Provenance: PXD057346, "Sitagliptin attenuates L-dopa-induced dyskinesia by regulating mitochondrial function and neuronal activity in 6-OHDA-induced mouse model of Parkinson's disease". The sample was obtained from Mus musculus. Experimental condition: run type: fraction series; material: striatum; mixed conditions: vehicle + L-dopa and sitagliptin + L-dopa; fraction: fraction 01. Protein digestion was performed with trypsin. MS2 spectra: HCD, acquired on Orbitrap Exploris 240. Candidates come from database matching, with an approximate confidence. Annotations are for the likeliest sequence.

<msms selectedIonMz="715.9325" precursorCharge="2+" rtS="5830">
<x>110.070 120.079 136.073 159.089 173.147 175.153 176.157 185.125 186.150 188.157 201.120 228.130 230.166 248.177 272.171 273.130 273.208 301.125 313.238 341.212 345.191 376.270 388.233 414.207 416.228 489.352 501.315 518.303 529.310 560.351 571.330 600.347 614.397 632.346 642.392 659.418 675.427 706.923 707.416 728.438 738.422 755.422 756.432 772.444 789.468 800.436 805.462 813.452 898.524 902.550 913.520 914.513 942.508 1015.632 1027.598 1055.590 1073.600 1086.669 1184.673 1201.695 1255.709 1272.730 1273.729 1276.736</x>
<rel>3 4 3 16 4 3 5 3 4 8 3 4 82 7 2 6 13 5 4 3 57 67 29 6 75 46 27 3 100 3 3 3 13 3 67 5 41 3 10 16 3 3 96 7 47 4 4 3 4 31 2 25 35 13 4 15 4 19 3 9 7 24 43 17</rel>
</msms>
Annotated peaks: 159.089 is imm. W, 185.125 is internal AL, 228.130 is internal LN, 230.166 is whole tag, 273.130 is internal NW-CO, 301.125 is internal NW, 341.212 is internal LLN, 345.191 is b1, 376.270 is y1, 388.233 is a2, 414.207 is internal LNW, 416.228 is b2, 489.352 is y2, 501.315 is a3, 529.310 is b3, 614.397 is a4, 642.392 is b4, 675.427 is y3, 706.923 is p-H2O²⁺, 707.416 is p-NH3²⁺, 728.438 is a5, 738.422 is b5-H2O, 756.432 is b5, 772.444 is y4-NH3, 789.468 is y4, 902.550 is y5, 914.513 is a6, 942.508 is b6, 1015.632 is y6, 1027.598 is a7, 1055.590 is b7, 1086.669 is y7
Sequence: (tmt)-DALLNWLK(tmt)
Estimated confidence: 99%
Chemical formula: C62[13C]8H113N13[15N]2O16
Monoisotopic mass: 1429.8699 Da
Precursor error: -13.6 ppm
Matched intensity: 82%
Neutral mass: 1429.850 Da
Stretches of unproven order: none